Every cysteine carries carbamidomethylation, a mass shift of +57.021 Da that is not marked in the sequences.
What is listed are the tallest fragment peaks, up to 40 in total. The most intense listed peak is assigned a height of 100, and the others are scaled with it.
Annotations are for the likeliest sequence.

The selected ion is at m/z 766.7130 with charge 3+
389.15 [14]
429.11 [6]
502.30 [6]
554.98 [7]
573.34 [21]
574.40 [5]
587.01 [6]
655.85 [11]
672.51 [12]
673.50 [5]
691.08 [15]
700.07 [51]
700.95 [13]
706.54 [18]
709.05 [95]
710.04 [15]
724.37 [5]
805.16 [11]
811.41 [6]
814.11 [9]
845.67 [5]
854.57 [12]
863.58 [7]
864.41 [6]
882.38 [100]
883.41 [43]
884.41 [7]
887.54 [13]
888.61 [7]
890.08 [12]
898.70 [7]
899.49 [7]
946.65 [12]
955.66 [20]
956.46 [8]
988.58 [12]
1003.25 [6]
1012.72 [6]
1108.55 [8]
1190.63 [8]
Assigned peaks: 882.38 b8 | 709.05 y13 2+ | 700.07 y13-H2O 2+ | 883.41 b8 M+1 | 573.34 y5 | 955.66 b18 2+ | 706.54 b13 2+ | 389.15 y3 | 887.54 y8 | 854.57 b16-H2O 2+ | 672.51 y6 | 988.58 y9 | 890.08 b17-H2O 2+ | 946.65 b18-H2O 2+ | 655.85 b12 2+ | 814.11 b15 2+ | 1108.55 b10 | 1190.63 y11 | 888.61 y8 M+1 | 554.98 b10 2+ | 863.58 b16 2+ | 502.30 y4 | 811.41 b7 | 587.01 y11-H2O 2+ | 845.67 y16 2+ | 724.37 b6 | 574.40 y5 M+1 | 673.50 y6 M+1
Proposed peptide: TGFRFDSAPESDTNTVAILEK (prob. 0.99)
Mods: none | Elemental formula: C100H156N26O36 | Matched intensity: 83% | Bond coverage: 11 of 20 | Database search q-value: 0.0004 | Precursor neutral mass: 2297.117 Da | Stretches of unproven order: T1-F5, P9-E10, S11-D12, N14-T15, L19-K21

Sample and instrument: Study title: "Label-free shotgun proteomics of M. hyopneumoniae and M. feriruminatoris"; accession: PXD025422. Species in the dataset: Mesomycoplasma hyopneumoniae 232 and Mycoplasma feriruminatoris. The proteins were cleaved with trypsin. Instrument: LTQ Orbitrap Velos, CID. Fragment masses are of low resolution, good to about 0.5 m/z.